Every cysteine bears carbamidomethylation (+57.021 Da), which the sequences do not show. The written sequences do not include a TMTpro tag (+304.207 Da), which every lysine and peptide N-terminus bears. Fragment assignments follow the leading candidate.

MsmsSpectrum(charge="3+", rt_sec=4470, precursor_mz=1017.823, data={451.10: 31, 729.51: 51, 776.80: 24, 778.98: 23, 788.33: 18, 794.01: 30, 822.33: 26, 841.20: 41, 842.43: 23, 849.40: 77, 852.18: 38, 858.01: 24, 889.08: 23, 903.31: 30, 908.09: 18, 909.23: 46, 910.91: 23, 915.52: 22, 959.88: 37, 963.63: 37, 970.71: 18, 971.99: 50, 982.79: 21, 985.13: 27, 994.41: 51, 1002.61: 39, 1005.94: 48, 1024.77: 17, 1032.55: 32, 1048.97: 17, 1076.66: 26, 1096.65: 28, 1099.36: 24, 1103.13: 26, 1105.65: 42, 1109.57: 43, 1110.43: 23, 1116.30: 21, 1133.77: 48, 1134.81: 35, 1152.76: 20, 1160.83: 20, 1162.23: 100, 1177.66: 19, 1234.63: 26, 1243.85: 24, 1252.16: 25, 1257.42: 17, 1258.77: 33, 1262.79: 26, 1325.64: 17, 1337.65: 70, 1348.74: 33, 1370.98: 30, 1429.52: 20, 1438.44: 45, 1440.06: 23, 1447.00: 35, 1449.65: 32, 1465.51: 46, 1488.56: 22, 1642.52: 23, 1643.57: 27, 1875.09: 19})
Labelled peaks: 451.10 = y1+ +K | 729.51 = y3+ +YS(fo) | 970.71 = y5+ +QI | 1133.77 = y6+ +Y | 1234.63 = y7+ +T | 1348.74 = y8+ +N | 1449.65 = y9+ +T | 794.01 = y10++ +H | 858.01 = y11++ +Q | 915.52 = y12++ +D | 971.99 = y13++ +L | 822.33 = b4+ | 994.41 = b6+ +GD | 1109.57 = b7+ +D | 1337.65 = b9+ +LD | 1465.51 = b10+ +Q | 852.18 = b12++ +HT | 909.23 = b13++ +N | 959.88 = b14++ +T | 1105.65 = b16++ +YQ | 1162.23 = b17++ +I | 1243.85 = b18++ +Y | 1032.55 = b15-H2O++ | 1096.65 = b16-H2O++ | 1110.43 = b7+ M+1 | 1134.81 = y6+ M+1
Proposed sequence: EQEMGDDLDQHTNTYQIYS(fo)K
P(correct): 85%
Competing matches: none
Theoretical neutral mass: 3050.4424 Da
Measured neutral mass: 3050.447 Da
Order taken from the database: E1-M4, G5-D6

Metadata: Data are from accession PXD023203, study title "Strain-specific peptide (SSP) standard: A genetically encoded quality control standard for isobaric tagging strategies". The sample was prepared from Mus musculus. Sample details: material: liver; mixed channels: liver from 8 mouse strains (129S1/SvImJ, A/J, C57BL/6J, CAST/EiJ, NOD/ShiLtJ, NZO/HlLtJ, PWK/PhJ, WSB/EiJ). Enzyme: trypsin. Acquired on Orbitrap Eclipse with CID. Expect fragment mass errors of up to 0.5 m/z.